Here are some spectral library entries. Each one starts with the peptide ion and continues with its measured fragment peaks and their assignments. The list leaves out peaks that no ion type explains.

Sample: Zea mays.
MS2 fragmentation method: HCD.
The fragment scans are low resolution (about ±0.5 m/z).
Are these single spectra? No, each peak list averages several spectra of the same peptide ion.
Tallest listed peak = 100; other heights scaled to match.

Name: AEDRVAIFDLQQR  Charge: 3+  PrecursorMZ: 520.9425
moz = 175.1 | height = 29 | label = y1,
moz = 286.2 | height = 14 | label = y2-NH3 or b5(2+),
moz = 303.2 | height = 24 | label = y2,
moz = 414.2 | height = 10 | label = y3-NH3,
moz = 431.4 | height = 42 | label = y3,
moz = 472.3 | height = 18 | label = b4,
moz = 527.4 | height = 10 | label = y4-NH3,
moz = 544.4 | height = 75 | label = y4,
moz = 571.3 | height = 18 | label = b5,
moz = 642.4 | height = 100 | label = b6,
moz = 643.4 | height = 22 | label = b6 isotope,
moz = 659.4 | height = 99 | label = y5,
moz = 660.5 | height = 14 | label = y5 isotope,
moz = 680.9 | height = 13 | label = y11(2+),
moz = 745.7 | height = 11 | label = y12(2+),
moz = 755.5 | height = 81 | label = b7,
moz = 756.6 | height = 18 | label = b7 isotope,
moz = 806.5 | height = 64 | label = y6,
moz = 807.5 | height = 14 | label = y6 isotope,
moz = 1017.6 | height = 36 | label = b9,
moz = 1018.6 | height = 9 | label = b9 isotope
How sure: secure, 99%

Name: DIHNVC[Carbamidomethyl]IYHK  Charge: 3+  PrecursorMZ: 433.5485
moz = 129.1 | height = 51 | label = y1-H2O,
moz = 136.0 | height = 55 | label = imm(Y),
moz = 147.1 | height = 35 | label = y1,
moz = 201.1 | height = 100 | label = a2,
moz = 266.2 | height = 49 | label = y2-H2O,
moz = 284.2 | height = 93 | label = y2,
moz = 348.2 | height = 29 | label = b3-H2O,
moz = 366.2 | height = 61 | label = b3,
moz = 367.3 | height = 13 | label = b3 isotope,
moz = 447.3 | height = 50 | label = y3,
moz = 448.3 | height = 17 | label = y3 isotope,
moz = 480.3 | height = 70 | label = b4,
moz = 481.3 | height = 19 | label = b4 isotope,
moz = 536.0 | height = 17 | label = y8(2+),
moz = 560.3 | height = 29 | label = y4,
moz = 579.4 | height = 43 | label = b5,
moz = 580.3 | height = 20 | label = b5 isotope,
moz = 720.4 | height = 22 | label = y5
How sure: secure, 99%

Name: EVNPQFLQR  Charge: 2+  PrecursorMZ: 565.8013
moz = 229.2 | height = 10 | label = b2,
moz = 303.3 | height = 11 | label = y2,
moz = 416.3 | height = 15 | label = y3,
moz = 563.4 | height = 39 | label = y4,
moz = 673.5 | height = 2 | label = y5-H2O,
moz = 674.5 | height = 7 | label = y5-NH3,
moz = 691.5 | height = 17 | label = y5,
moz = 692.5 | height = 4 | label = y5 isotope,
moz = 697.4 | height = 1 | label = b6-H2O,
moz = 771.5 | height = 5 | label = y6-NH3,
moz = 788.5 | height = 100 | label = y6,
moz = 789.5 | height = 28 | label = y6 isotope,
moz = 884.6 | height = 1 | label = y7-H2O,
moz = 885.5 | height = 3 | label = y7-NH3,
moz = 902.6 | height = 37 | label = y7,
moz = 903.5 | height = 11 | label = y7 isotope
How sure: secure, 99%

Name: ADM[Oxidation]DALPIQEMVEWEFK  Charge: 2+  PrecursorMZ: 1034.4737
moz = 129.2 | height = 38 | label = y1-H2O,
moz = 147.2 | height = 23 | label = y1,
moz = 187.2 | height = 25 | label = b2,
moz = 294.3 | height = 20 | label = y2,
moz = 334.2 | height = 24 | label = b3,
moz = 431.2 | height = 16 | label = b4-H2O,
moz = 449.2 | height = 21 | label = b4,
moz = 520.3 | height = 41 | label = b5,
moz = 605.4 | height = 13 | label = a6,
moz = 609.4 | height = 22 | label = y4,
moz = 633.3 | height = 17 | label = b6,
moz = 738.5 | height = 16 | label = y5,
moz = 1225.7 | height = 13 | label = y9,
moz = 1435.8 | height = 100 | label = y11,
moz = 1436.8 | height = 61 | label = y11 isotope,
moz = 1548.9 | height = 16 | label = y12
How sure: secure, 99%